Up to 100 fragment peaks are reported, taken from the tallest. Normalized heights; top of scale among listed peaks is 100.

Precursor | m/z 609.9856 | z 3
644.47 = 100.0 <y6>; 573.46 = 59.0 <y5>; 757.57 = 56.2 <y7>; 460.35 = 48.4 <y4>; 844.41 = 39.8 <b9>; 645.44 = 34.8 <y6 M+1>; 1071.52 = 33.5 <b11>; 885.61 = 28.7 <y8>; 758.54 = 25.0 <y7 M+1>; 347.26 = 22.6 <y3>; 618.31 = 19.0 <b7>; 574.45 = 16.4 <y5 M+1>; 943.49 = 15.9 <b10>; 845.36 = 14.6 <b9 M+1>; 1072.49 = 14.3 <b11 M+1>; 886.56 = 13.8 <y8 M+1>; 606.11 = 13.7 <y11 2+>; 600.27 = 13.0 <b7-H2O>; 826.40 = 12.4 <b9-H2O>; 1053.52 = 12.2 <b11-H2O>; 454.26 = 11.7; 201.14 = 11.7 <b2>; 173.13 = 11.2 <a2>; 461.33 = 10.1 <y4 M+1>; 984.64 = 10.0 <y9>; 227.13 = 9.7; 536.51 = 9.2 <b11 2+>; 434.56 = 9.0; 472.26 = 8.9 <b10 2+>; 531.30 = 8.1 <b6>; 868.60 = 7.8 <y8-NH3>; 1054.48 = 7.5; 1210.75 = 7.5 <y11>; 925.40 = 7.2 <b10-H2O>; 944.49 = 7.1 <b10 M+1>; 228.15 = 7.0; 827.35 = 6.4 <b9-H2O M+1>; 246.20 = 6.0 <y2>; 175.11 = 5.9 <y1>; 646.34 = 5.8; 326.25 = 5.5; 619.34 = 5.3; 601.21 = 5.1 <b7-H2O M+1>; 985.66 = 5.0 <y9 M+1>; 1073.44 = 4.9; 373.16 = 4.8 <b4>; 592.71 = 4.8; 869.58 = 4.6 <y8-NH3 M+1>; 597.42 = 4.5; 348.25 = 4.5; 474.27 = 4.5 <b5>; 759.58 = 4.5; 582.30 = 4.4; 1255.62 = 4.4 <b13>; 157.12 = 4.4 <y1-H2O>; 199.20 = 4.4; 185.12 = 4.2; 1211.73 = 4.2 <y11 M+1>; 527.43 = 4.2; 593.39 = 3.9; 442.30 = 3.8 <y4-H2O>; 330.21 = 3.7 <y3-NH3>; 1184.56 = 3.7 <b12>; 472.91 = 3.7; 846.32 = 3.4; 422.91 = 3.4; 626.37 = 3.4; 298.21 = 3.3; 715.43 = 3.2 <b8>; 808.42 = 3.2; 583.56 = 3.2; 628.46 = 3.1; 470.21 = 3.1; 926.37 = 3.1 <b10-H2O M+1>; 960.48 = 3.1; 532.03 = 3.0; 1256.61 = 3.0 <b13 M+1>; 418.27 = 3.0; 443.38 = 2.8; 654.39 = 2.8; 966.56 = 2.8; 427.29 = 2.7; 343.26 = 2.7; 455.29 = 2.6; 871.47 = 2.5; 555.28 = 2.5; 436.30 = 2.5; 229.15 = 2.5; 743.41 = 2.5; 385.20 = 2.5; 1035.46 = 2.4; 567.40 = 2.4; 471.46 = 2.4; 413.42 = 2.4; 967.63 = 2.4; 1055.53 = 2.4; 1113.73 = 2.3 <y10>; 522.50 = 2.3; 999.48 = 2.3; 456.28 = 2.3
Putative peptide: AEGDTGSPEVQIALLTAR
Chance of being right: 0.99
Modified residues: none
Calculated monoisotopic mass: 1826.9374 Da
Precursor mass error: -1.3 ppm
Share of listed intensity explained: 80%
Neutral mass: 1826.935 Da
Order not shown by the fragments: A1-E2, G3-D4

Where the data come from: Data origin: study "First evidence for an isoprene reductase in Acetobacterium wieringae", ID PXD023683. The sample: organism: enrichment culture (Acetobacterium wieringae and Comamonas sp.); material: cells; medium: H2/bicarbonate minimal medium; treatment: no isoprene; time: 10 days. Digestion: trypsin. Note that the data were acquired on Orbitrap Fusion Lumos with HCD fragmentation. MS2 resolution: low (0.5 m/z tolerance).